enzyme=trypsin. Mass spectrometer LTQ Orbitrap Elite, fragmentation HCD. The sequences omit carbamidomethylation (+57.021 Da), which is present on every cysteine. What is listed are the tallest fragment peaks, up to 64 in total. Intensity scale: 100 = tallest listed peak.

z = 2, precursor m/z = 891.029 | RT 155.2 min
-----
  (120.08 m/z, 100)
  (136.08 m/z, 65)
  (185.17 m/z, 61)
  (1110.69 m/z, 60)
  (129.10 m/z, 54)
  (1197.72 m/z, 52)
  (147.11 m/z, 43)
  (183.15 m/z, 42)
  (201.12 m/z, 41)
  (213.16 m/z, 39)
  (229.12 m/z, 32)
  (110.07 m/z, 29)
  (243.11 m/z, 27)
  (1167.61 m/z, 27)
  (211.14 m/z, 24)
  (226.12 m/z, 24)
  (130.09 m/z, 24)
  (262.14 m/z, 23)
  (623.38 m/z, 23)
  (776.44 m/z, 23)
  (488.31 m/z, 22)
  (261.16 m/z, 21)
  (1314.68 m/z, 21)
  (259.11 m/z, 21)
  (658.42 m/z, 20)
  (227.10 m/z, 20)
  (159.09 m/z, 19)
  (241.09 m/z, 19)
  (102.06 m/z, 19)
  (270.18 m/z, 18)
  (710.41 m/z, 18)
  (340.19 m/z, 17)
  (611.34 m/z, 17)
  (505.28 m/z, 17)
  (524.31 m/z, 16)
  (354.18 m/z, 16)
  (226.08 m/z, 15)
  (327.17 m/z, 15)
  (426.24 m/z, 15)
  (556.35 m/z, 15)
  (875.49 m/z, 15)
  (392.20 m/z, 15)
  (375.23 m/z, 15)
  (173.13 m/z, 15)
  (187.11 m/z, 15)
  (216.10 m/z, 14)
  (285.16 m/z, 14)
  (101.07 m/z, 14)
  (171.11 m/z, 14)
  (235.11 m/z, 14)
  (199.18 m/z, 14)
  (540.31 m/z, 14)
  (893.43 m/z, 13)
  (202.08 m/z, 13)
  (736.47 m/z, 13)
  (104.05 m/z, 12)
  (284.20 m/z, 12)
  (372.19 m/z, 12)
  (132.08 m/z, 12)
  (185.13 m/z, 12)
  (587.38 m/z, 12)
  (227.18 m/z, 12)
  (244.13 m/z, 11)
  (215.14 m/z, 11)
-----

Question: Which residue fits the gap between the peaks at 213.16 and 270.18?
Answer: A gap of 57.02 fits glycine (G), residue mass 57.02.

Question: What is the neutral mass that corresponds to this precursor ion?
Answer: 1780.043 Da; that is (m/z − 1.00728) times 2.

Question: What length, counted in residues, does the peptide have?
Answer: It contains 17 residues.

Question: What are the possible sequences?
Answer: VLGNSLSPELIAVIIDK
Estimated confidence: 0.99
Alternatives: nothing close

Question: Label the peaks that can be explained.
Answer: 147.11 is y1 | 262.14 is y2 | 375.23 is y3 | 488.31 is y4 | 587.38 is y5 | 658.42 is y6 | 1110.69 is y10 | 1197.72 is y11 | 213.16 is b2 | 270.18 is b3 | 129.10 is y1-H2O | 130.09 is y1-NH3 | 244.13 is y2-H2O | 776.44 is y15-NH3 2+ | 185.17 is a2 | 241.09 is internal-GNS-H2O | 259.11 is internal-GNS | 284.20 is internal-IAV | 285.16 is internal-LGN | 340.19 is internal-PEL | 372.19 is internal-LGNS | 524.31 is internal-PELIA | 623.38 is internal-PELIAV | 102.06 is imm. E